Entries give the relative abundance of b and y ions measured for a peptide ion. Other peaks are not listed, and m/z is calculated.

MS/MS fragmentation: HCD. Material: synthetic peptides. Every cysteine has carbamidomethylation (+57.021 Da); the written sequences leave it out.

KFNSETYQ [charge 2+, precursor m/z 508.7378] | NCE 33
• 147.076; 1.00 "y1+"
• 276.171; 0.03 "b2+"
• 310.140; 0.21 "y2+"
• 390.214; 0.07 "b3+"
• 477.246; 0.05 "b4+"
• 606.288; 0.13 "b5+"
• 707.336; 0.32 "b6+"
• 870.399; 0.25 "b7+"

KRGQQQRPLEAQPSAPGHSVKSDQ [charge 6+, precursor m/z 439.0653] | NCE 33
• 147.076; 0.21 "y1+"
• 235.645; 0.01 "b4++"
• 262.103; 0.05 "y2+"
• 294.839; 0.02 "b7+++"
• 318.826; 0.04 "y9+++"
• 327.190; 0.02 "b8+++"
• 349.135; 0.03 "y3+"
• 363.704; 0.01 "b6++"
• 364.884; 0.09 "b9+++"
• 400.698; 0.25 "y7++"
• 403.867; 0.10 "y12+++"
• 407.899; 0.48 "b10+++"
• 429.209; 0.12 "y8++"
• 431.578; 0.59 "b11+++"
• 441.754; 0.09 "b7++"
• 474.264; 0.12 "b12+++"
• 477.230; 0.13 "y4+"
• 477.736; 0.77 "y9++"
• 513.254; 0.21 "y10++"
• 546.823; 0.19 "b9++"
• 556.770; 0.08 "y11++"
• 576.299; 0.06 "y5+"
• 598.342; 0.05 "b5+"
• 605.297; 0.11 "y12++"
• 611.344; 1.00 "b10++"
• 646.863; 0.58 "b11++"
• 663.331; 0.16 "y6+"
• 710.892; 0.13 "b12++"
• 800.390; 0.03 "y7+"
• 857.411; 0.04 "y8+"
• 954.464; 0.04 "y9+"

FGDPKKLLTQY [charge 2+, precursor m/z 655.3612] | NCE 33
• 182.081; 0.42 "y1+"
• 205.097; 0.32 "b2+"
• 310.140; 0.23 "y2+"
• 320.124; 0.64 "b3+"
• 411.187; 0.11 "y3+"
• 450.271; 0.06 "b8++"
• 495.803; 1.00 "y8++"
• 500.795; 0.13 "b9++"
• 545.272; 0.06 "b5+"
• 553.316; 0.06 "y9++"
• 564.824; 0.28 "b10++"
• 581.827; 0.17 "y10++"
• 673.367; 0.13 "b6+"
• 765.451; 0.11 "y6+"
• 786.451; 0.19 "b7+"
• 893.545; 0.09 "y7+"
• 899.535; 0.42 "b8+"
• 990.598; 0.38 "y8+"
• 1000.583; 0.19 "b9+"

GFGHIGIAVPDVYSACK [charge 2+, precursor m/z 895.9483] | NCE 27
• 307.143; 0.27 "y2+"
• 378.181; 0.11 "y3+"
• 399.178; 0.54 "b4+"
• 465.213; 0.15 "y4+"
• 512.262; 0.76 "b5+"
• 569.283; 0.30 "b6+"
• 628.276; 0.12 "y5+"
• 682.367; 0.48 "b7+"
• 727.344; 0.13 "y6+"
• 753.404; 0.17 "b8+"
• 765.393; 0.15 "y14++"
• 852.473; 0.63 "b9+"
• 939.424; 1.00 "y8+"
• 1038.492; 0.25 "y9+"
• 1109.530; 0.65 "y10+"
• 1279.635; 0.95 "y12+"
• 1392.719; 0.40 "y13+"

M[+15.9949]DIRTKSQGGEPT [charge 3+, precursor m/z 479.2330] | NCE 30
• 120.066; 0.14 "y1+"
• 217.118; 0.93 "y2+"
• 263.070; 0.10 "b2+"
• 376.154; 0.06 "b3+"
• 381.202; 0.03 "b6++"
• 424.718; 0.04 "b7++"
• 488.748; 0.06 "b8++"
• 517.258; 0.03 "b9++"
• 532.255; 0.06 "b4+"
• 545.769; 0.11 "b10++"
• 610.290; 1.00 "b11++"
• 633.302; 0.06 "b5+"
• 658.817; 0.08 "b12++"
• 761.397; 0.05 "b6+"
• 848.429; 0.02 "b7+"

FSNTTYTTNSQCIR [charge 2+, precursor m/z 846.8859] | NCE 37
• 175.119; 0.39 "y1+"
• 235.108; 0.17 "b2+"
• 288.203; 0.09 "y2+"
• 349.151; 0.09 "b3+"
• 448.234; 0.15 "y3+"
• 450.198; 0.05 "b4+"
• 576.292; 0.11 "y4+"
• 663.324; 0.28 "y5+"
• 777.367; 0.35 "y6+"
• 878.415; 0.60 "y7+"
• 979.463; 1.00 "y8+"
• 1142.526; 0.91 "y9+"
• 1243.574; 0.59 "y10+"
• 1344.621; 0.18 "y11+"
• 1458.664; 0.05 "y12+"

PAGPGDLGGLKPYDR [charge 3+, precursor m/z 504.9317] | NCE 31
• 169.097; 0.25 "b2+"
• 175.119; 0.17 "y1+"
• 226.119; 0.12 "b3+"
• 275.635; 0.04 "y4++"
• 290.146; 0.01 "y2+"
• 339.682; 0.03 "y5++"
• 424.735; 0.02 "y7++"
• 495.220; 0.09 "b6+"
• 509.788; 0.23 "y9++"
• 550.262; 0.64 "y4+"
• 567.301; 0.05 "y10++"
• 595.812; 0.08 "y11++"
• 644.338; 0.45 "y12++"
• 669.838; 0.01 "b14++"
• 672.849; 1.00 "y13++"
• 678.357; 0.14 "y5+"
• 708.367; 0.61 "y14++"
• 722.347; 0.04 "b9+"
• 791.441; 0.03 "y6+"
• 835.431; 0.04 "b10+"
• 848.462; 0.07 "y7+"
• 905.484; 0.24 "y8+"
• 1018.568; 0.07 "y9+"
• 1133.595; 0.01 "y10+"
• 1190.616; 0.04 "y11+"